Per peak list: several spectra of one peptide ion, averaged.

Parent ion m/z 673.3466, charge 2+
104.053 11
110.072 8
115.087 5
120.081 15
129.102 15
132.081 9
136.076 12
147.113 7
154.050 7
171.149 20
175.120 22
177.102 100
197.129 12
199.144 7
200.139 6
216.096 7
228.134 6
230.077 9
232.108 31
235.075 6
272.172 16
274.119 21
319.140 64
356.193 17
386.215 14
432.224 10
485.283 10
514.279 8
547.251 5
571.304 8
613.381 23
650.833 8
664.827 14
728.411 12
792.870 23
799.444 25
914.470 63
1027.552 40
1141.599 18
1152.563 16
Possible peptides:
1. [Carbamidomethyl]-FNIDADKVNPR - 99%
Theoretical neutral mass: 1344.6786 Da | Intensity explained: 68% | Taxon: Escherichia coli | Order not fixed by the main ion series: none
Peak identities: 177.10 a1, 319.14 b2, 914.47 y8, 1027.55 y9, 799.44 y7, 613.38 y5, 175.12 y1, 1141.60 y10, 356.19 y6-NH3^2, 272.17 y2, 120.08 Imm-F, 386.22 y3, 664.83 parent-NH3^2, 728.41 y6, 485.28 y4, 432.22 b3, 571.30 y10^2, 514.28 y9^2, 200.14 internal NI-CO, 228.13 internal NI, 547.25 b4

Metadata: Sample source (organism): Escherichia coli. Precursors were fragmented using HCD.